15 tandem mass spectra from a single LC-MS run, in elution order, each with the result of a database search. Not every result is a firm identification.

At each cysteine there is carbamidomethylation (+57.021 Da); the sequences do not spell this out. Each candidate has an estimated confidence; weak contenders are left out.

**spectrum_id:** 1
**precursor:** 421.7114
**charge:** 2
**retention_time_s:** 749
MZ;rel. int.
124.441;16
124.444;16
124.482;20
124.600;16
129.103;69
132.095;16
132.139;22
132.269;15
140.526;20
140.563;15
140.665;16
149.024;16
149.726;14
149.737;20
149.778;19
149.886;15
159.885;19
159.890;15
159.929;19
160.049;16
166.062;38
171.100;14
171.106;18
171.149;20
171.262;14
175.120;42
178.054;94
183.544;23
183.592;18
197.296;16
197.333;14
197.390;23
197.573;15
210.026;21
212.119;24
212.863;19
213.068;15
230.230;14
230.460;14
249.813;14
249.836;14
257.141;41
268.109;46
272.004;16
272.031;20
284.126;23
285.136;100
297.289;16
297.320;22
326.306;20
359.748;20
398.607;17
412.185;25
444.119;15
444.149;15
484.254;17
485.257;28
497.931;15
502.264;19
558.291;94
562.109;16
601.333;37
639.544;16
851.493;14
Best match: FHPGEQK
Confidence: low
Fragment ions:
ion	m/z
y5	558.291
b2	285.136
y1-18	129.103
a2	257.141

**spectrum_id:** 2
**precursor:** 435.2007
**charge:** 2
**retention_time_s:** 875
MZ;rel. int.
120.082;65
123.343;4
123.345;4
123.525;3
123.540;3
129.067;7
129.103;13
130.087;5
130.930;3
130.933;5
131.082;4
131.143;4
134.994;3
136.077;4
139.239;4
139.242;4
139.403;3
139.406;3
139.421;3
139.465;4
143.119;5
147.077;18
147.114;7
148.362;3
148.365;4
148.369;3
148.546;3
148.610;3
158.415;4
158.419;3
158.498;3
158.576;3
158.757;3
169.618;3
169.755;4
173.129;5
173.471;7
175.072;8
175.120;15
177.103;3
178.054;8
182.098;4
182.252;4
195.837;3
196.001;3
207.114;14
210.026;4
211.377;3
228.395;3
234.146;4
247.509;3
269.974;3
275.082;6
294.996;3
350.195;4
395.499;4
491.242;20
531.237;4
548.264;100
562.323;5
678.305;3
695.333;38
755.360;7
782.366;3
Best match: SSFGGCVR
Confidence: very high
Mass error: +0.8 ppm | Bonds covered: 5 of 7
Fragment ions:
ion	m/z
y1	175.120
y4	491.242
y5	548.264
y6	695.333
y7	782.366
b2	175.072
y5-17	531.237
y6-17	678.305
a2	147.077
internal GGC	275.082
F immonium	120.082

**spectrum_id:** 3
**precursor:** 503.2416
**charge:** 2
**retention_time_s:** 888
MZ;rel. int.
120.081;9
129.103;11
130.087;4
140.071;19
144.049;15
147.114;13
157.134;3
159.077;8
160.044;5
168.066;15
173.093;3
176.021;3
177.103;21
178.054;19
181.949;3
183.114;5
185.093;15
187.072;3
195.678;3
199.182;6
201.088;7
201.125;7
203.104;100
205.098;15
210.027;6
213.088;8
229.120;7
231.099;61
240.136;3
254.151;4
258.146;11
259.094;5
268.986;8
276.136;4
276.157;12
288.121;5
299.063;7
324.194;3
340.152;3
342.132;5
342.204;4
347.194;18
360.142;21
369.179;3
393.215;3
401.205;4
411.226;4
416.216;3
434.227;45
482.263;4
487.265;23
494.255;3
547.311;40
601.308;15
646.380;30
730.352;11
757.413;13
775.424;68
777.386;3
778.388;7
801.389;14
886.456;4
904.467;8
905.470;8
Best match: GFAENPTNR
Confidence: high
Mass error: +1.1 ppm | Bonds covered: 4 of 8
Fragment ions:
ion	m/z
y4	487.265
y5	601.308
y6	730.352
y7	801.389
b2	205.098
b3	276.136
a2	177.103
F immonium	120.081
Looks chimeric with: TEEVLSAEK, charge 2, m/z 503.26; its peaks: y1 147.114, b2 231.099, y2 276.157, y3 347.194, b3 360.142, y4 434.227, y5 547.311, y6 646.380, y7 775.424, y8 904.467

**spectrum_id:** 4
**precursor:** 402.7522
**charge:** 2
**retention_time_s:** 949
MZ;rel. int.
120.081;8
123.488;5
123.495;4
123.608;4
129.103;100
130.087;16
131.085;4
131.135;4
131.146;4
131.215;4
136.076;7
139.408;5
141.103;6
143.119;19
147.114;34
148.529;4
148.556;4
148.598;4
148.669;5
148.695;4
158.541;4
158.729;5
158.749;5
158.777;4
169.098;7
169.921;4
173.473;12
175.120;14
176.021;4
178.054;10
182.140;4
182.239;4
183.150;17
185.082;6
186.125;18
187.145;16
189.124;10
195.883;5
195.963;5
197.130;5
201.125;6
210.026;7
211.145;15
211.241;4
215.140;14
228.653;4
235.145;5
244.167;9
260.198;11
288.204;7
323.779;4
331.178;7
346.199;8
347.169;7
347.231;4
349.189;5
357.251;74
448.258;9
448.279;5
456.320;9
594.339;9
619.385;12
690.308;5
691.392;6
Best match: GKYVPLK
Confidence: very high
Mass error: -0.8 ppm | Bonds covered: 5 of 6
Fragment ions:
ion	m/z
y1	147.114
y2	260.198
y3	357.251
y4	456.320
y5	619.385
b2	186.125
b3	349.189
b4	448.258
y1-18	129.103
y1-17	130.087
b2-17	169.098
b3-18	331.178
Y immonium	136.076

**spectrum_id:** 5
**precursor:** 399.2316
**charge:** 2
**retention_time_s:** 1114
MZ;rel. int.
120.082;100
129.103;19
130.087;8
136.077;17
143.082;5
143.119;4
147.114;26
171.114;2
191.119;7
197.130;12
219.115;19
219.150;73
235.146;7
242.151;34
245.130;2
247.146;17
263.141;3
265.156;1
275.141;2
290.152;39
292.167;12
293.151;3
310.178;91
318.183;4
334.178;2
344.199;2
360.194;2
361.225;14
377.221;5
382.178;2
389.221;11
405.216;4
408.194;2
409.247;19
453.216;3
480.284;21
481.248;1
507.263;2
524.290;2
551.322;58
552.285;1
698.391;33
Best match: VFAAVYK
Confidence: very high
Mass error: +0.4 ppm | Bonds covered: 6 of 6
Fragment ions:
ion	m/z
y1	147.114
y2	310.178
y3	409.247
y4	480.284
y5	551.322
y6	698.391
b2	247.146
b3	318.183
b4	389.221
y1-18	129.103
y1-17	130.087
y2-18	292.167
y2-17	293.151
a2	219.150
a4	361.225
internal AA	143.082
internal AV-28	143.119
internal AV	171.114
internal FA-28	191.119
internal FA	219.115
internal VY-28	235.146
internal AAV	242.151
internal VY	263.141
internal FAA	290.152
internal AVY	334.178
internal AAVY	405.216
F immonium	120.082
Y immonium	136.077

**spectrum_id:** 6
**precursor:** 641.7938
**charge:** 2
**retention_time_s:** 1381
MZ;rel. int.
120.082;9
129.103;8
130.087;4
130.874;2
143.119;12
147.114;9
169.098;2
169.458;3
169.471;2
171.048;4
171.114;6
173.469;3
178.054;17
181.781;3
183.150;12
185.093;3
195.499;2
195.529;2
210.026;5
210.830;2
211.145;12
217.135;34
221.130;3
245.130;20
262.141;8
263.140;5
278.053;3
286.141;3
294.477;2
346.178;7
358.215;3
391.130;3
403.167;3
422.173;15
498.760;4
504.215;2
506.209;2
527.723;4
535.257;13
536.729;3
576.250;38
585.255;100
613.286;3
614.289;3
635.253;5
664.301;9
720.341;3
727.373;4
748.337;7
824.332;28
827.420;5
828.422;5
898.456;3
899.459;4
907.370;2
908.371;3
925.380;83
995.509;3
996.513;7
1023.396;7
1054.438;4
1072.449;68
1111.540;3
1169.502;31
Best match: IPFTCELCDK
Confidence: very high
Mass error: -0.2 ppm | Bonds covered: 9 of 9
Fragment ions:
ion	m/z
y1	147.114
y2	262.141
y3	422.173
y4	535.257
y5	664.301
y6	824.332
y7	925.380
y8	1072.449
y8^2	536.729
y9	1169.502
y9^2	585.255
b2	211.145
b3	358.215
b6	748.337
y1-18	129.103
y1-17	130.087
y7-18	907.370
y8-18	1054.438
y8-18^2	527.723
y9-18^2	576.250
a2	183.150
a6	720.341
internal PF-28	217.135
internal PF	245.130
internal PFT	346.178
internal TCE	391.130
internal CEL	403.167
internal TCEL	504.215
internal PFTC	506.209
internal PFTCE	635.253
F immonium	120.082
y7-18 M+1	908.371

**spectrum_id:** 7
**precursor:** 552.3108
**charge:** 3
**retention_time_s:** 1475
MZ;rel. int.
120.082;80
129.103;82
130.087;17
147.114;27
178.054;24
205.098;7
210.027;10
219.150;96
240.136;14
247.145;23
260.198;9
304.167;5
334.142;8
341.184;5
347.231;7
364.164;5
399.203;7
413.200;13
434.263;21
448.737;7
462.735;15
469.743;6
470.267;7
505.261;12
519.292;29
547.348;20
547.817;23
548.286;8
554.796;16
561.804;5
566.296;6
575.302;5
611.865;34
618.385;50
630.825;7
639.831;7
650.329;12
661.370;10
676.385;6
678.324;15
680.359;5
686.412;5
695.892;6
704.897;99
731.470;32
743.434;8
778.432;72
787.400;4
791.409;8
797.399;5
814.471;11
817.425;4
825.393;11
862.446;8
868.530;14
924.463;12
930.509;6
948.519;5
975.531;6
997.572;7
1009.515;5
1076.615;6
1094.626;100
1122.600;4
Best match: VFGEKPEHLAISSIK
Confidence: very high
Mass error: +0.9 ppm | Bonds covered: 14 of 14
Fragment ions:
ion	m/z
y1	147.114
y2	260.198
y3	347.231
y4	434.263
y5	547.348
y6	618.385
y7	731.470
y8	868.530
y9	997.572
y10	1094.626
y10^2	547.817
y11^2	611.865
y12^2	676.385
y13^2	704.897
y13^3	470.267
y14^2	778.432
y14^3	519.292
b2	247.145
b3	304.167
b7	787.400
b8	924.463
b8^2	462.735
b10^2	554.796
y1-18	129.103
y1-17	130.087
y10-18	1076.615
y13-18^2	695.892
a2	219.150
internal FG	205.098
internal FGE	334.142
internal PEH	364.164
internal PEHLA	548.286
internal PEHLAI	661.370
F immonium	120.082

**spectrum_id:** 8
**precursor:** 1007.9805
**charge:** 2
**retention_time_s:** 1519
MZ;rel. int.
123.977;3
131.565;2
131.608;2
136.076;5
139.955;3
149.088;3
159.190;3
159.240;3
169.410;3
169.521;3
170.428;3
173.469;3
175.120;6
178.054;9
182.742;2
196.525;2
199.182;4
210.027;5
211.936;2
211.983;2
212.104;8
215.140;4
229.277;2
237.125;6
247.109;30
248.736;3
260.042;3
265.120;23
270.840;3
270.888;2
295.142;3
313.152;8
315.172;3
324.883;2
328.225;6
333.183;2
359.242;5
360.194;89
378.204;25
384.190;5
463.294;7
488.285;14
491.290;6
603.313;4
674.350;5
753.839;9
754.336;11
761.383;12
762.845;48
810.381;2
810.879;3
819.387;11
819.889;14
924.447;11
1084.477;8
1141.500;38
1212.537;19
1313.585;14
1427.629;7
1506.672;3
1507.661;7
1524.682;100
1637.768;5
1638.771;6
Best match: YTILPNTAGCYSADEAIR
Confidence: very high
Mass error: -0.1 ppm | Bonds covered: 15 of 17
Fragment ions:
ion	m/z
y1	175.120
y3	359.242
y4	488.285
y5	603.313
y6	674.350
y7	761.383
y8	924.447
y9	1084.477
y10	1141.500
y11	1212.537
y12	1313.585
y13	1427.629
y14	1524.682
y14^2	762.845
y15	1637.768
y15^2	819.387
b2	265.120
b3	378.204
b4	491.290
y14-18	1506.672
y14-17	1507.661
y14-18^2	753.839
y14-17^2	754.336
y15-18^2	810.381
y15-17^2	810.879
b2-18	247.109
b3-18	360.194
a2	237.125
a4	463.294
internal PN	212.104
internal TI	215.140
internal PNT-18	295.142
internal PNT	313.152
internal TIL	328.225
internal PNTA	384.190
Y immonium	136.076
y15^2 M+1	819.889
y15 M+1	1638.771

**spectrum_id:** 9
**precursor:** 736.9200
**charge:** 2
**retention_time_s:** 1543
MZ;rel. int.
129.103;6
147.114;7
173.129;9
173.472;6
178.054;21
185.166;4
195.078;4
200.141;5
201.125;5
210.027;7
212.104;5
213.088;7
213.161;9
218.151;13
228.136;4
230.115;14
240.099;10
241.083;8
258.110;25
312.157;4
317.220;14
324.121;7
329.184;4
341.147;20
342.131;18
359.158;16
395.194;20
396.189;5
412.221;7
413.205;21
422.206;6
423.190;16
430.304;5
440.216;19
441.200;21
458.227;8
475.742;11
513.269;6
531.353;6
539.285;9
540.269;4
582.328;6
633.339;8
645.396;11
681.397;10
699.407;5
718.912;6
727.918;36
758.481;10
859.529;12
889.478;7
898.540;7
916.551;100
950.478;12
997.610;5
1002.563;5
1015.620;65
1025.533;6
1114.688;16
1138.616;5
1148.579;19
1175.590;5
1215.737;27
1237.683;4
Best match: QETVVGTLNTIVAK
Confidence: very high
Mass error: +0.6 ppm | Bonds covered: 12 of 13
Fragment ions:
ion	m/z
y1	147.114
y2	218.151
y3	317.220
y4	430.304
y5	531.353
y6	645.396
y7	758.481
y8	859.529
y9	916.551
y10	1015.620
y11	1114.688
y12	1215.737
b2	258.110
b3	359.158
b4	458.227
y1-18	129.103
y2-18	200.141
y2-17	201.125
y9-18	898.540
y10-18	997.610
b2-18	240.099
b2-17	241.083
b3-18	341.147
b3-17	342.131
b4-18	440.216
b4-17	441.200
b5-18	539.285
b5-17	540.269
b10-18	1025.533
b11-18	1138.616
b12-18	1237.683
a2	230.115
p-18^2	727.918
internal IV-28	185.166
internal IV	213.161
internal LN	228.136
internal TLN	329.184

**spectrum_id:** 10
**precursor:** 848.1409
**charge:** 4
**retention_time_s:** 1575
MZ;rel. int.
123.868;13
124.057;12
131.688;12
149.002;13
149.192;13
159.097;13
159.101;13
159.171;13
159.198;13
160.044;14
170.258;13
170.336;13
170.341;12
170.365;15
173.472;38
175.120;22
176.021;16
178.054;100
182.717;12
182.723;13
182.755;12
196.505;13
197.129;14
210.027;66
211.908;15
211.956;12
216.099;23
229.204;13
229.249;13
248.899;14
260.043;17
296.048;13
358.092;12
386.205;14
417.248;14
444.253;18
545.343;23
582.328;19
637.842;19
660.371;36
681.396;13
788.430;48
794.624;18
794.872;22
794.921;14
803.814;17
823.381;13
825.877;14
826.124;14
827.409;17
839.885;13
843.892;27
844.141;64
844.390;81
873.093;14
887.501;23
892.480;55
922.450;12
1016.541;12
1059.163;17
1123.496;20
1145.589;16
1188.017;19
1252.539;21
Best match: TNSENNNHGEDQEHPVLTVEEEVQDKIER
Confidence: high
Mass error: -1.7 ppm | Bonds covered: 10 of 28
Fragment ions:
ion	m/z
y1	175.120
y3	417.248
y4	545.343
y5	660.371
y6	788.430
y7	887.501
y7^2	444.253
y8	1016.541
y9	1145.589
y15^2	892.480
b2	216.099
b14^2	803.814
y6-17^2	386.205
p-17^4	843.892
p-17^4 M+1	844.141
p-17^4 M+2	844.390

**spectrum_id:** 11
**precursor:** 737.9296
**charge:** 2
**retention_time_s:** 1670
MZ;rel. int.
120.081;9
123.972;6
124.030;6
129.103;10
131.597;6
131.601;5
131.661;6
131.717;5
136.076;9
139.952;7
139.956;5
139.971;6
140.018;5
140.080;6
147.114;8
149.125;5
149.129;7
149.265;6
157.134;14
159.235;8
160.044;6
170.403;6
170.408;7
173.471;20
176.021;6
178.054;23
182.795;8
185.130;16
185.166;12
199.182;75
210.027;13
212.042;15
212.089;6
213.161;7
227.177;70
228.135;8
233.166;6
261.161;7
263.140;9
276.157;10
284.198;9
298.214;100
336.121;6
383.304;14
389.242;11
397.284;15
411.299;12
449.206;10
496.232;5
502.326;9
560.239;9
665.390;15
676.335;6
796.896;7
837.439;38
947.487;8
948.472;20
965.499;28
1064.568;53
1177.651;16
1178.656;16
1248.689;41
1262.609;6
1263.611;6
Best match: IIAIVQGDYLIEK
Confidence: very high
Mass error: +0.2 ppm | Bonds covered: 10 of 12
Fragment ions:
ion	m/z
y1	147.114
y2	276.157
y3	389.242
y4	502.326
y5	665.390
y7	837.439
y8	965.499
y9	1064.568
y10	1177.651
y11	1248.689
b2	227.177
b3	298.214
b4	411.299
y1-18	129.103
y8-18	947.487
y8-17	948.472
a2	199.182
a4	383.304
internal IA-28	157.134
internal IA	185.130
internal IV-28	185.166
internal IV	213.161
internal VQ	228.135
internal AIV	284.198
internal GDY	336.121
internal IAIV	397.284
internal GDYL	449.206
Y immonium	136.076
y10 M+1	1178.656

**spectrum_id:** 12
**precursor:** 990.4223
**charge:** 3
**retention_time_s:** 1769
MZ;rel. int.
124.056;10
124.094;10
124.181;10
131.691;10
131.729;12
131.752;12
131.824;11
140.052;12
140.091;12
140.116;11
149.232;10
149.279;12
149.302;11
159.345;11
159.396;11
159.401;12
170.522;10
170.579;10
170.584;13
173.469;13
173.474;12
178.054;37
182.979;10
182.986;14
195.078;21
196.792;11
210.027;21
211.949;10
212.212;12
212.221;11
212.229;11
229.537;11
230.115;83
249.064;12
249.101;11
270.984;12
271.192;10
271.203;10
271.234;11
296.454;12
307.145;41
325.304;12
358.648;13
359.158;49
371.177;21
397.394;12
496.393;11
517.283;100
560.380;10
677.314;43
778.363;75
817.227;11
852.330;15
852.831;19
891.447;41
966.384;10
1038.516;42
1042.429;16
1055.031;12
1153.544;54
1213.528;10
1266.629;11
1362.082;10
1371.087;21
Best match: TQEWTLQHCDECDIDFLTCPLCK
Confidence: high
Mass error: -1.7 ppm | Bonds covered: 10 of 22
Fragment ions:
ion	m/z
y2	307.145
y4	517.283
y5	677.314
y6	778.363
y7	891.447
y8	1038.516
y9	1153.544
y10	1266.629
b2	230.115
b3	359.158
b13^2	852.330
b15^2	966.384
y21-17^2	1362.082
internal CPL	371.177
b13^2 M+1	852.831

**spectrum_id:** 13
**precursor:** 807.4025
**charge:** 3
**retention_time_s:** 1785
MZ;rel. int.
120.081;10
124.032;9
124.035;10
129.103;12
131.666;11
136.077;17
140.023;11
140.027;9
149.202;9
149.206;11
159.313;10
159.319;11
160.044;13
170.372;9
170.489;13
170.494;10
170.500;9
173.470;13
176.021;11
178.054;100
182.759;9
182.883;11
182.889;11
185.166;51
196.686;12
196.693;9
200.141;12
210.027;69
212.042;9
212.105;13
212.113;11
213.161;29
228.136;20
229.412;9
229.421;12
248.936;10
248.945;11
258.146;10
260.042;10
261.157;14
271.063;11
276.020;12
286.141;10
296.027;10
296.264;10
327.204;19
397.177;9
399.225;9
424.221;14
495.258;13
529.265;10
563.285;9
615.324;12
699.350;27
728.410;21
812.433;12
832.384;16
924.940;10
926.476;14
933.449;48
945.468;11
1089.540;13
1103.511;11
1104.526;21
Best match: VLNLDPENHDALYNLGFAYNK
Confidence: very high
Mass error: +2.0 ppm | Bonds covered: 10 of 20
Fragment ions:
ion	m/z
y2	261.157
y3	424.221
y4	495.258
y6	699.350
y7	812.433
y8	926.476
y9	1089.540
y16^2	933.449
y19^2	1104.526
b2	213.161
b3	327.204
y1-18	129.103
y16-17^2	924.940
a2	185.166
F immonium	120.081
Y immonium	136.077

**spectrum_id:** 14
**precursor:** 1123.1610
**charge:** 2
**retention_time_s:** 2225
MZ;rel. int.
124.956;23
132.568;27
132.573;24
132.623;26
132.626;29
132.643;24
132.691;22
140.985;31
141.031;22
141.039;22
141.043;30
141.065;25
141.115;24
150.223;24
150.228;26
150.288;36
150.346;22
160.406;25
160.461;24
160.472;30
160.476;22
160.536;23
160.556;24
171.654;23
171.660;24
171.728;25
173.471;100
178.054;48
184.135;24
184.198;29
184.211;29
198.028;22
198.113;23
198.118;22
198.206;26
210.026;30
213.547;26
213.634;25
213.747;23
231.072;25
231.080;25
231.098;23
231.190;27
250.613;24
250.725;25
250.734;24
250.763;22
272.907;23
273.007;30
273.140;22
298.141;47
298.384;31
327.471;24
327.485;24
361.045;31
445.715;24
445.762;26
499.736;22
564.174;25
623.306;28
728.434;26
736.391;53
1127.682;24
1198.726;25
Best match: [-17.0265]-QTLPAEIVVLATGIKPNVSLAK
Confidence: low
Fragment ions:
ion	m/z
y7	728.434
y11	1127.682
y12	1198.726
b6	623.306
b7	736.391

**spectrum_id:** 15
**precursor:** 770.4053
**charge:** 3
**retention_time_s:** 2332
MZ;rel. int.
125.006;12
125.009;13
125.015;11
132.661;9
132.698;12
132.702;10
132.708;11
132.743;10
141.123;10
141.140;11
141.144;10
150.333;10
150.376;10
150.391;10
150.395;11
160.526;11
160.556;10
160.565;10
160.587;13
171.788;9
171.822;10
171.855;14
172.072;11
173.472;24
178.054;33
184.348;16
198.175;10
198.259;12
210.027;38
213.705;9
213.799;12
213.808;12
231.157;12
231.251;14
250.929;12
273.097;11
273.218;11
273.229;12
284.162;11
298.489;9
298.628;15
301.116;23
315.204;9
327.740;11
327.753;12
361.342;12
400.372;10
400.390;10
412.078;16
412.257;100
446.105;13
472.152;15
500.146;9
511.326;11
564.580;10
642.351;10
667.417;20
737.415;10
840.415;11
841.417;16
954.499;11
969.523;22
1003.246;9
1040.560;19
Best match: GNEIACIIVEAVAGNMGVVPPAK
Confidence: high
Mass error: +0.9 ppm | Bonds covered: 8 of 22
Fragment ions:
ion	m/z
y3	315.204
y4	412.257
y5	511.326
y7	667.417
y10	969.523
y11	1040.560
b2	172.072
b3	301.116

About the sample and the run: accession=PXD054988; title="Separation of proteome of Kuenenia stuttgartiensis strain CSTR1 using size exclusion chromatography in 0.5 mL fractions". Species sampled: Candidatus Kuenenia stuttgartensis. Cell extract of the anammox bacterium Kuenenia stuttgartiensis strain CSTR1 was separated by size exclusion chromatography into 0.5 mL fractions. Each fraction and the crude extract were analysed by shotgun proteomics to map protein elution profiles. French press lysis, SEC (Superdex 200, 100 mM ammonium bicarbonate), GAPDH internal standard, DTT/IAA, trypsin digestion, C18 desalting, nano-LC-MS/MS on Orbitrap Fusion, 60 min gradient. Conditions of this sample: run type: fraction series; strain: CSTR1; material: cell extract; extract: size exclusion fraction F18 (0.5 mL); fraction: F18. Digestion protease: trypsin. Instrument = Orbitrap Fusion; fragmentation = HCD.